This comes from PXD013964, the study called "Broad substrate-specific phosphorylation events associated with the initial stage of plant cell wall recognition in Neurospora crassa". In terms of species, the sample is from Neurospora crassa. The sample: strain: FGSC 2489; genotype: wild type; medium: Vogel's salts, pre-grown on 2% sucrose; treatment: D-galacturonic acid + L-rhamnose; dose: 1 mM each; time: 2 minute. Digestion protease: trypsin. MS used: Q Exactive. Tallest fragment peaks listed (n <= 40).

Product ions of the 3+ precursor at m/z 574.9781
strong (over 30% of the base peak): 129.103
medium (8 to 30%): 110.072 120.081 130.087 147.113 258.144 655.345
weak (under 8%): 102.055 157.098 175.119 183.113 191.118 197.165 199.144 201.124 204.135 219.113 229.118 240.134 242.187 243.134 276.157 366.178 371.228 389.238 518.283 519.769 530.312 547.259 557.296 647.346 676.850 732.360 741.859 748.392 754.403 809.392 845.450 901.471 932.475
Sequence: LKEVTNHFVHELEK (prob. 99%)
Modified residues: none; Monoisotopic mass: 1721.9101 Da; Intensity explained: 72%; Backbone bonds with an ion: 10 of 13; Organism: Neurospora crassa; Neutral mass: 1721.912 Da; Stretches of unproven order: L1-K2, V4-N6
Assignments: 147.113: y(1), 276.157: y(2), 389.238: y(3), 518.283: y(4), 655.345: y(5), 754.403: y(6), 901.471: y(7), 519.769: y(8)²⁺, 676.850: y(11)²⁺, 242.187: b(2), 371.228: b(3), 129.103: y(1)-H2O, 130.087: y(1)-NH3, 258.144: y(2)-H2O, 732.360: y(12)-H2O²⁺, 366.178: VHE internal, 102.055: imm. E, 110.072: imm. H, 120.081: imm. F